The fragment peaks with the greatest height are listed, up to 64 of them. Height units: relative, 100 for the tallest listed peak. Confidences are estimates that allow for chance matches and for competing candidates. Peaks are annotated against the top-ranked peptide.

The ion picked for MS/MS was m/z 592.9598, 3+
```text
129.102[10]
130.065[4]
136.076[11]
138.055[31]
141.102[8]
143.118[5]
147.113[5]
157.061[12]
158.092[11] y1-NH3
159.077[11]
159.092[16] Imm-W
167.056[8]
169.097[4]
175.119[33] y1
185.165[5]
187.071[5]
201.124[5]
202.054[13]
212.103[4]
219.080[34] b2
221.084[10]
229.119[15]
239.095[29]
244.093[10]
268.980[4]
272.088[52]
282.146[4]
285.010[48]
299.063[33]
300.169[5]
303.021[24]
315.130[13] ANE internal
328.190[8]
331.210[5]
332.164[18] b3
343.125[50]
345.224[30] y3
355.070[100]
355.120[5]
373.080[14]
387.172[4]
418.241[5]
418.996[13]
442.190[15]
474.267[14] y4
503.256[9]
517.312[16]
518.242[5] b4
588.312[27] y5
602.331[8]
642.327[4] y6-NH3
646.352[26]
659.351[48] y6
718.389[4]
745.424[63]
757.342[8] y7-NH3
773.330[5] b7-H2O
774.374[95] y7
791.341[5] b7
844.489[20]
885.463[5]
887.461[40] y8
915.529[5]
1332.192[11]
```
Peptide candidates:
1. AM(ox)IWEGSVLDANEGIR | confident, 99%
Mods: oxidation on M2; Elemental formula: C76H121N21O26S; Monoisotopic mass: 1775.8512 Da; Error: +3.6 ppm; Matched intensity: 35%; Bonds covered: 11 of 15; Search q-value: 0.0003; Protein: Citrate synthase (SMACR_05990, A0A8S8ZT26); Residues: 77-92; Precursor neutral mass: 1775.858 Da

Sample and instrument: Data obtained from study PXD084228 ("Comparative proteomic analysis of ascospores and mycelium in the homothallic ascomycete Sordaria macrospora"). The sample under study is from Sordaria macrospora. Mycelium (liquid SWG, 4 days) or ascospores (solid SWG, 9-12 days) ground in liquid nitrogen, lysed; 12% SDS-PAGE lanes cut into 6 slices, in-gel digestion, C18 STAGE tips; nanoLC C18 on Q Exactive HF, data-dependent top-10 HCD. Sample details: genotype: wild type; medium: SWG medium. Proteins were cut into peptides with trypsin. Run on Q Exactive HF, fragmented with HCD.